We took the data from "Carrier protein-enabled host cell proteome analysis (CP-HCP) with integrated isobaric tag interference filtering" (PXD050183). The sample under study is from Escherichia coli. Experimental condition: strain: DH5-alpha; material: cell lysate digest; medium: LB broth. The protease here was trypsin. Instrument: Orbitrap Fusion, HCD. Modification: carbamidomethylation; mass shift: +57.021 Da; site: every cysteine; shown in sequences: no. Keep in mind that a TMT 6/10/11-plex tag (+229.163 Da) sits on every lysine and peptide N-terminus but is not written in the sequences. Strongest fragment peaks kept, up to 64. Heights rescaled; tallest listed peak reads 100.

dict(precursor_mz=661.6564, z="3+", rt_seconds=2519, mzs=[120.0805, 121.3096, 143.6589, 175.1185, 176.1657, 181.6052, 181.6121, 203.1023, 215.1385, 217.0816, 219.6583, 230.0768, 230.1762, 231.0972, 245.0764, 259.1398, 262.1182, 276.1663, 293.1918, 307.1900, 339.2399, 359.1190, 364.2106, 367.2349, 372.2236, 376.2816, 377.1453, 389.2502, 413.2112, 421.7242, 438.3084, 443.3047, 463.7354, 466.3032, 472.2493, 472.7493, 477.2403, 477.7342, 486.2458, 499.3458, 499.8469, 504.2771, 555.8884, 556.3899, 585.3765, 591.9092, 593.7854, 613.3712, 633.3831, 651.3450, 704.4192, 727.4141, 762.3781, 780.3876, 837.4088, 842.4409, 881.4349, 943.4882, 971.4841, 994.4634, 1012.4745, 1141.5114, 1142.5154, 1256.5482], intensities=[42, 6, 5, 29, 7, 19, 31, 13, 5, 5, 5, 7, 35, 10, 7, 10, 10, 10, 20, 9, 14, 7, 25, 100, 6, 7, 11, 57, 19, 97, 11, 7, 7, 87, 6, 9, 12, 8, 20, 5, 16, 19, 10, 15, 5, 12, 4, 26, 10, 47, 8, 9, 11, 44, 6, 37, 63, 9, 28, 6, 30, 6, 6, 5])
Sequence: HVFNDEMTEFDLTR
Reliability: 99%
Could also be: n/a
Modified residues: only the fixed ones; Chemical formula: C84[13C]4H132N21[15N]O28S; Calculated monoisotopic mass: 1981.9407 Da; Precursor mass error: +3.4 ppm; Backbone bonds with an ion: 13 of 13; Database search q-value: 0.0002; Organism: Escherichia coli; Order not fixed by the main ion series: none
Matched peaks: 120.0805 (imm(F)), 175.1185 (y1), 203.1023 (internal TE-CO), 215.1385 (internal LT), 217.0816 (internal DE-CO), 230.0768 (internal ND), 231.0972 (internal TE), 245.0764 (internal DE), 259.1398 (y2-NH3), 262.1182 (internal FN), 276.1663 (y2), 307.1900 (b3++), 339.2399 (a1), 359.1190 (internal NDE), 364.2106 (b4++), 367.2349 (b1), 372.2236 (y3-NH3), 377.1453 (internal FND), 389.2502 (y3), 413.2112 (b5-NH3++), 421.7242 (b5++), 438.3084 (a2), 466.3032 (b2), 477.2403 (b6-H2O++), 477.7342 (b6-NH3++), 486.2458 (b6++), 504.2771 (y4), 585.3765 (a3), 593.7854 (b8-NH3++), 613.3712 (b3), 651.3450 (y5), 727.4141 (b4), 762.3781 (y6-H2O), 780.3876 (y6), 842.4409 (b5), 881.4349 (y7), 943.4882 (a6), 971.4841 (b6), 994.4634 (y8-H2O), 1012.4745 (y8), 1141.5114 (y9), 1142.5154 (y9 13C), 1256.5482 (y10)